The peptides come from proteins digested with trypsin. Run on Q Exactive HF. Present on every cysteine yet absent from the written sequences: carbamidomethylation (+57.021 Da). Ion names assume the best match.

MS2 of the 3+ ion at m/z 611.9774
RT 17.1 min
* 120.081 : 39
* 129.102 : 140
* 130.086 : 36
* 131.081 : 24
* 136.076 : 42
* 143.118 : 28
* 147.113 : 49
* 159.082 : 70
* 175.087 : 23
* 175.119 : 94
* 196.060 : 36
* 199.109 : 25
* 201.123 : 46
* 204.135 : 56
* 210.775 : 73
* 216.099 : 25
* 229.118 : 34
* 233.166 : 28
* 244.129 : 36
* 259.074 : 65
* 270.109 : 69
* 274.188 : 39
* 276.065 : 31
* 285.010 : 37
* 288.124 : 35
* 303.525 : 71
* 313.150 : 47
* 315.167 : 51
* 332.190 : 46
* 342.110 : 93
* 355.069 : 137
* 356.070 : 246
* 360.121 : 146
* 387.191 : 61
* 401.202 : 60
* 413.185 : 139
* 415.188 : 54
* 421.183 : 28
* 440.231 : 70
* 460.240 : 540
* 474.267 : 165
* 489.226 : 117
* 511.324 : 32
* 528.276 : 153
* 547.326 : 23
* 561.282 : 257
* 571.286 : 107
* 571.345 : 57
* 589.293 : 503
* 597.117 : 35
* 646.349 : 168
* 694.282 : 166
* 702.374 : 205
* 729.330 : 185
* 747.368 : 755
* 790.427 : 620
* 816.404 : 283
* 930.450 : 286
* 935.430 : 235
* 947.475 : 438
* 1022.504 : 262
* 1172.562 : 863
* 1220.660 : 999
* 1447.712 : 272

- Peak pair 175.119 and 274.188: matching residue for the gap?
  Subtraction gives 99.069, which matches the residue mass of valine (V) (99.068).

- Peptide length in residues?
  16 residues long.

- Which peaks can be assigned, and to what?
  175.12 y1
274.19 y2
474.27 y4
589.29 y5
702.37 y6
930.45 y8
1172.56 y10
1447.71 y12
288.12 b3
387.19 b4
571.29 y5-H2O
270.11 b3-H2O
131.08 a2
120.08 Imm-F

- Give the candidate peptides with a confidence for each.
  GTEVFKNQNNLDEAVR (0.99)

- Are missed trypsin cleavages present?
  1 skipped, after K6.

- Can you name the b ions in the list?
  b3 and b4.

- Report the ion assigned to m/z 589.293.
  m/z 589.293 = y5; the last 5 residues (DEAVR), charge 1+.

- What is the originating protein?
  Photosystem-II repair protein (REP27, A1YSB4), residues 65 to 80.